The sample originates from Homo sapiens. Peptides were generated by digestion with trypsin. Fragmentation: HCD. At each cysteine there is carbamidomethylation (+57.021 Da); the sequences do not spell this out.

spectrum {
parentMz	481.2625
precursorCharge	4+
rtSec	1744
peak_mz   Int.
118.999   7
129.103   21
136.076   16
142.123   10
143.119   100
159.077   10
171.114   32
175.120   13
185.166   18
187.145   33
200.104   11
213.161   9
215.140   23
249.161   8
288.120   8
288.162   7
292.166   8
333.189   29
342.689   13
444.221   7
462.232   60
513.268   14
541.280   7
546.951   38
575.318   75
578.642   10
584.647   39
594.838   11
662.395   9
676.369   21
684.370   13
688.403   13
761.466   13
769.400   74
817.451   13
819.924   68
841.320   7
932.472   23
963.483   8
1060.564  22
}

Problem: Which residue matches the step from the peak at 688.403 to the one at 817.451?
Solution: Gap 129.048: glutamate (E), residue mass 129.043.

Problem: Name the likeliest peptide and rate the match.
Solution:
  AVLTGEYKKDELLESAR, probability 99%

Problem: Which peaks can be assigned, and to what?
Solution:
  136.076 Imm-Y
  143.119 a2
  159.077 TG internal
  171.114 b2
  175.120 y1
  185.166 VL-28 internal
  187.145 LT-28 internal
  213.161 VL internal
  215.140 LT internal
  288.120 TGE internal
  288.162 y5^2+
  292.166 YK internal
  333.189 y3
  444.221 y4-18
  462.232 y4
  513.268 y13^3+
  546.951 y14^3+
  575.318 y5
  584.647 y15^3+
  594.838 y10^2+
  676.369 y11^2+
  688.403 y6
  769.400 y13^2+
  817.451 y7
  819.924 y14^2+
  932.472 y8
  1060.564 y9

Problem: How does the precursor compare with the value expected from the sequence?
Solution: Computed m/z 481.2612, giving +2.7 ppm error.

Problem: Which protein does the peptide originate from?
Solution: Poly [ADP-ribose] polymerase tankyrase-2 (TNKS2, Q9H2K2), residues 170 to 186.

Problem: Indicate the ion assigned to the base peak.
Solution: Peak m/z 143.119 -> a2: the first 2 residues (AV), charge 1+, minus CO.